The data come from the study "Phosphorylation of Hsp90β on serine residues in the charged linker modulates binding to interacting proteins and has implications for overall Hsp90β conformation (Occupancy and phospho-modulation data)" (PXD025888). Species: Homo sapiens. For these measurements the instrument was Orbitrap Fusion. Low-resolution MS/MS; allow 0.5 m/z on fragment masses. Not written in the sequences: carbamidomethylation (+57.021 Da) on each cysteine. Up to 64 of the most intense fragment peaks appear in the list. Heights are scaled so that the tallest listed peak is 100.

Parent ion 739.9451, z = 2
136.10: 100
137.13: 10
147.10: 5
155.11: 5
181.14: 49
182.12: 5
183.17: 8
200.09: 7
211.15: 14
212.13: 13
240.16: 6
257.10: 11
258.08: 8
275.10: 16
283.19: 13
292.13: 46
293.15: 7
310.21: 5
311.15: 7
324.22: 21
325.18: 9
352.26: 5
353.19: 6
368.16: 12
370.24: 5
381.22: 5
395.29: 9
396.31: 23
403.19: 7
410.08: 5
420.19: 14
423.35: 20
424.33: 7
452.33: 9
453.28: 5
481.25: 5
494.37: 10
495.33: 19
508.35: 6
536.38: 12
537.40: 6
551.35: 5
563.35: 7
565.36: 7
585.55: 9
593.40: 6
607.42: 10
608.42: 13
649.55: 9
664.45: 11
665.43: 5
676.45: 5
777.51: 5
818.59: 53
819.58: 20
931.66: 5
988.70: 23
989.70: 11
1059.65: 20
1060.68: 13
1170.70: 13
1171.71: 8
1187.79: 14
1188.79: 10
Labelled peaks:
y1	155.11
y2	212.13
y3	283.19
y4	396.31
y5	495.33
y6	608.42
y8	818.59
y9	931.66
y10	988.70
y11	1059.65
y12	1187.79
b2	292.13
b3	420.19
y12-NH3	1170.70
b2-NH3	275.10
b3-NH3	403.19
y8+i	819.58
y10+i	989.70
y11+i	1060.68
y12-NH3+i	1171.71
y12+i	1188.79
Leading candidate: YQQAGLPLIVLAGK(+8.01) (confidence 0.99)
Modified residues: a heavy SILAC label on K14; Molecular formula: C63[13C]6H115N15[15N]2O18; Precursor mass error: +0.6 ppm; Bond coverage: 11 of 13; Species: Homo sapiens; Neutral mass: 1477.876 Da; Order not shown by the fragments: Y1-Q2, P7-L8